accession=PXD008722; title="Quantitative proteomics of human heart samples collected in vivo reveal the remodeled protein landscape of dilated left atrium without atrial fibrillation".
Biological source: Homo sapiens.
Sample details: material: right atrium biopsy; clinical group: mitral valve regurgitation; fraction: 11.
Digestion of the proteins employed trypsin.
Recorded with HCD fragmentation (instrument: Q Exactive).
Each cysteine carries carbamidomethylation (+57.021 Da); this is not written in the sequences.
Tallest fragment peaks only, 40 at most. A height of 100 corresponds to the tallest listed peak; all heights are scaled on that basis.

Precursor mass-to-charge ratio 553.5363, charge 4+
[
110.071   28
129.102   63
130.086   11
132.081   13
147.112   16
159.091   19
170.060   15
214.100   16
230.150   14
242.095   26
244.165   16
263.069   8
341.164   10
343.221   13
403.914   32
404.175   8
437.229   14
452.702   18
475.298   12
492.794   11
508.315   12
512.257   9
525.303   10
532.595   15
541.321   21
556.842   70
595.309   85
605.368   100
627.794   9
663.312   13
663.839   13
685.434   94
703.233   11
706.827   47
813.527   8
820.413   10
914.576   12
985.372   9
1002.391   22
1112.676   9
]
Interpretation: WLHSM[Oxidation]TDDPPTTKPLTARK, probability 0.99
PTMs: oxidation on M5 | Precursor error: +0.3 ppm | Explained intensity: 59% | Backbone bonds with an ion: 9 of 18 | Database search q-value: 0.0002 | Taxon: Homo sapiens
Fragment ions: 147.112: y1; 475.298: y4; 685.434: y6; 343.221: y6++; 813.527: y7; 914.576: y8; 508.315: y9++; 1112.676: y10; 556.842: y10++; 605.368: y11++; 403.914: y11+++; 437.229: b3; 1002.391: b8; 129.102: y1-H2O; 130.086: y1-NH3; 230.150: internal TK; 525.303: internal PPTTK; 110.071: immonium H; 159.091: immonium W